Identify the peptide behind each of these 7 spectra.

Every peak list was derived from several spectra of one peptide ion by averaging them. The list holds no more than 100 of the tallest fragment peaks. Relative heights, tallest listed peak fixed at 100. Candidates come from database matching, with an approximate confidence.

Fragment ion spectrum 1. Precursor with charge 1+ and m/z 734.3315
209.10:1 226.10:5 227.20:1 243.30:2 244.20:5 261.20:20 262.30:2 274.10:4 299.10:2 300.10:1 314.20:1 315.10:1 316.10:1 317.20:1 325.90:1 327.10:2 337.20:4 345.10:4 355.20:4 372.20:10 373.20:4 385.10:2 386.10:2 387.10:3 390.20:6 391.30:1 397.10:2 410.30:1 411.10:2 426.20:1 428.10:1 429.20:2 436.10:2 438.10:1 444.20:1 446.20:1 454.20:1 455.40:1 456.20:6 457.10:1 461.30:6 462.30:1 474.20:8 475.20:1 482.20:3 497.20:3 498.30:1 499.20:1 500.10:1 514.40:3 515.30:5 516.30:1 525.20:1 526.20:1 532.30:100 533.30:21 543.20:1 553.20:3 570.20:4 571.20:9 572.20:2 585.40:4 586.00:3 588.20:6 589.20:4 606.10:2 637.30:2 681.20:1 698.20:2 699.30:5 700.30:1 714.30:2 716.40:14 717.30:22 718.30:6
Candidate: SDAAENK, probability 99%
Molecular formula: C28H47N9O14
Matched peaks:
532.30 y5
717.30 precursor-NH3
533.30 y5 iso1
261.20 y2
716.40 precursor-H2O
372.20 y3-H2O
571.20 b6-NH3
474.20 b5
456.20 b5-H2O
373.20 y3-H2O iso1
572.20 b6-NH3 iso1
475.20 b5 iso1
457.10 b5-H2O iso1

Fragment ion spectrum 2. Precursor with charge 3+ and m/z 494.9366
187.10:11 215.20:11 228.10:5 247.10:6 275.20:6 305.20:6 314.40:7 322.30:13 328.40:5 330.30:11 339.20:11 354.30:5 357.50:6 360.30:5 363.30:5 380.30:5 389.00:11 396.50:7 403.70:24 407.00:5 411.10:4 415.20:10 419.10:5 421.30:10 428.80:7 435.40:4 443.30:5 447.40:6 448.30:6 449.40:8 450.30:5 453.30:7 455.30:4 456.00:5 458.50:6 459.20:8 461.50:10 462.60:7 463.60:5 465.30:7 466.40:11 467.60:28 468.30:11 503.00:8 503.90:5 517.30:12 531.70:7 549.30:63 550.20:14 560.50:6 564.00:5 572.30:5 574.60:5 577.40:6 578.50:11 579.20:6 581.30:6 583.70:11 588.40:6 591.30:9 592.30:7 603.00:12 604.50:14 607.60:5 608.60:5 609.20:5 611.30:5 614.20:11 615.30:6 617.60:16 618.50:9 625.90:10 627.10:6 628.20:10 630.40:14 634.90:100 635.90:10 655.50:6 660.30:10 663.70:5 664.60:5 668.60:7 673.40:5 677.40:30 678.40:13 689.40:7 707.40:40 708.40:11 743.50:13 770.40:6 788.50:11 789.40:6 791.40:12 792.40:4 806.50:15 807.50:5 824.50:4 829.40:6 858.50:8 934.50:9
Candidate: TILSYEVQAGVFR, probability 99%
Molecular formula: C68H107N17O20
Matched peaks:
634.90 y11²⁺
549.30 y5
707.40 b6
677.40 y6
403.70 b7²⁺
806.50 b7
550.20 y5 iso1
322.30 y2
678.40 y6 iso1
339.20 y6²⁺
215.20 b2
578.50 y10²⁺ or b5
788.50 b7-H2O
389.00 y7²⁺
708.40 b6 iso1
187.10 a2
421.30 y3
415.20 b4
934.50 b8
453.30 y8²⁺
305.20 y2-NH3
789.40 b7-H2O iso1
807.50 b7 iso1

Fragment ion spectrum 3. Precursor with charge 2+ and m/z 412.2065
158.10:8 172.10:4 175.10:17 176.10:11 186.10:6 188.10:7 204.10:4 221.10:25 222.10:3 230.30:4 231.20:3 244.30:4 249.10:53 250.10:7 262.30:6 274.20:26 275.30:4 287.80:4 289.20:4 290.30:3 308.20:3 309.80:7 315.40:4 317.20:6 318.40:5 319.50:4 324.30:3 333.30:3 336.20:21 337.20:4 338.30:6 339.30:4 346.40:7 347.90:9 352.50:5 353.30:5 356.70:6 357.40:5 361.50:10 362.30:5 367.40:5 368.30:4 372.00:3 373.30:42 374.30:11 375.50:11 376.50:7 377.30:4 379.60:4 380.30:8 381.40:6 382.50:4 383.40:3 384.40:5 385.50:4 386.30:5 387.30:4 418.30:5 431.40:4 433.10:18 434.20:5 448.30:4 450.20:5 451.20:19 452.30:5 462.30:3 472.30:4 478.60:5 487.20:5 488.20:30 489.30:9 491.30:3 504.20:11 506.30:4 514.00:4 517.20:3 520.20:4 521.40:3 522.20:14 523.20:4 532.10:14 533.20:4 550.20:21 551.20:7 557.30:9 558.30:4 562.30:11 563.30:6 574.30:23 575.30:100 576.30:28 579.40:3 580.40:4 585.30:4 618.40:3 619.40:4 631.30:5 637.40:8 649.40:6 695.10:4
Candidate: Q[Gln->pyro-Glu]HSDVVR, probability 99%
Molecular formula: C34H54N12O12
Matched peaks:
575.30 y5
249.10 b2
373.30 y3
488.20 y4
576.30 y5 iso1
274.20 y2
221.10 a2
336.20 b3
550.20 b5
451.20 b4
433.10 b4-H2O
175.10 y1
522.20 a5
374.30 y3 iso1
557.30 y5-H2O
489.30 y4 iso1
551.20 b5 iso1
452.30 b4 iso1
631.30 b6-H2O

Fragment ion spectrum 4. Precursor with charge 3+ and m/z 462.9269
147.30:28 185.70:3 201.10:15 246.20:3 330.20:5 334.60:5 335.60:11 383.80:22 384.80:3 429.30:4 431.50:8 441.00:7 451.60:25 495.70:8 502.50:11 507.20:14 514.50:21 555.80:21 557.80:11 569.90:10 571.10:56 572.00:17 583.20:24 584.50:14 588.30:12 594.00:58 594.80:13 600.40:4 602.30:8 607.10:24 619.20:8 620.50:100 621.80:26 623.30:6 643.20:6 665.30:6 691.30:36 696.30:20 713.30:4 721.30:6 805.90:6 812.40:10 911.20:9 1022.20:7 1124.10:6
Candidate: TVEVGPLANM[Oxidation]LVK, probability 99%
Molecular formula: C61H107N15O19S
Matched peaks:
620.50 y5 or b12²⁺
594.00 y11²⁺
571.10 b11²⁺
691.30 y6
147.30 y1
451.60 y8²⁺
583.20 b6
514.50 b10²⁺
696.30 b7
201.10 b2
602.30 y5-H2O
643.20 y12²⁺
330.20 b3
429.30 b4
246.20 y2

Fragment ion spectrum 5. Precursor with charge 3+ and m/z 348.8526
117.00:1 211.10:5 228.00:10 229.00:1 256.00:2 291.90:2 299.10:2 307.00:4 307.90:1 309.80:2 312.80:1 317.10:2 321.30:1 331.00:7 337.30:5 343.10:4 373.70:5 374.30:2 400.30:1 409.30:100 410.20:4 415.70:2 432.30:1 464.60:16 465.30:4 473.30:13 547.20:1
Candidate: VQAAKDDAAR, probability 99%
Molecular formula: C42H73N15O16
Matched peaks:
409.30 y8²⁺
464.60 y9-NH3²⁺ or y9-H2O²⁺
473.30 y9²⁺
228.00 b2
211.10 b2-NH3
373.70 y7²⁺
343.10 precursor-H2O³⁺
307.00 b6²⁺
547.20 y5

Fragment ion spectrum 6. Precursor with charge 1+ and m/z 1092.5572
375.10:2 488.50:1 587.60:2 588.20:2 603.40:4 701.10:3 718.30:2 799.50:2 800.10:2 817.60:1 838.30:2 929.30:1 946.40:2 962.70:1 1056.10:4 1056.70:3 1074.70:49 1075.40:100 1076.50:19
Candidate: QFVDDLVEK, probability 99%
Molecular formula: C49H77N11O17
Matched peaks:
1075.40 precursor-NH3
1074.70 precursor-H2O
603.40 y5

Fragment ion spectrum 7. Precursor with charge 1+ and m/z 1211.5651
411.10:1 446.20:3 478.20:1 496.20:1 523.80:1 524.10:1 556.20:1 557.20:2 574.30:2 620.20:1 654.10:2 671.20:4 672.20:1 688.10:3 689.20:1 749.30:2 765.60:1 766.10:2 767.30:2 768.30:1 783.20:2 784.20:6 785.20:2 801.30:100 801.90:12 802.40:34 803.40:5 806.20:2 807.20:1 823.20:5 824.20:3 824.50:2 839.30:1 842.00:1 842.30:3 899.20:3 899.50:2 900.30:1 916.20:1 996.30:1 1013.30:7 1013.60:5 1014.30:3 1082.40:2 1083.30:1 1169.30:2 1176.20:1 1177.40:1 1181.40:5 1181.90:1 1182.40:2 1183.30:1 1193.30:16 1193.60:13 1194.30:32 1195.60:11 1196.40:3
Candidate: Q[Gln->pyro-Glu]SPDINQGVDR, probability 99%
Molecular formula: C49H78N16O20
Matched peaks:
801.30 y7
1194.30 precursor-NH3
1193.30 precursor-H2O

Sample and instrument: Derived from Escherichia coli. Fragmented using CID. Expect fragment mass errors of up to 0.5 m/z.